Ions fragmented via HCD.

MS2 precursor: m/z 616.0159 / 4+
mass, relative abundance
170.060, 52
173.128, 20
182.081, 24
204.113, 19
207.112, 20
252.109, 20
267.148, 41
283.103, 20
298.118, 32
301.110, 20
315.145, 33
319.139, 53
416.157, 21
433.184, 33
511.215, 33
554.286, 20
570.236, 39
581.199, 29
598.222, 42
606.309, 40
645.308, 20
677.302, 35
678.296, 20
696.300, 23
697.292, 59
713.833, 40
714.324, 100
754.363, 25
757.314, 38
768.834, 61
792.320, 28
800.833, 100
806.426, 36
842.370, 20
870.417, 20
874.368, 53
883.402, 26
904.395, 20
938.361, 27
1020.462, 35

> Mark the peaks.
y1+ 182.081
int(HN) 252.109
b2-NH3+ 298.118
b2+ 315.145
y2+ 319.139
y3-NH3+ 416.157
y3+ 433.184
y4+ 570.236
b5-NH3+ 598.222
y11-CH4SO++ 645.308
y11++ 677.302
b6-NH3+ 697.292
b6+ 714.324
y6+ 754.363
y12++ 757.314
y13-CH4SO++ 768.834
y13-NH3++ 792.320
y13++ 800.833
y14-CH4SO++ 842.370
y14++ 874.368
y7+ 883.402
y8+ 1020.462

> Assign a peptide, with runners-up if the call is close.
1. WQEGNVFSC(+57.02)SVM(+15.99)HEALHNHY (prob. 99%)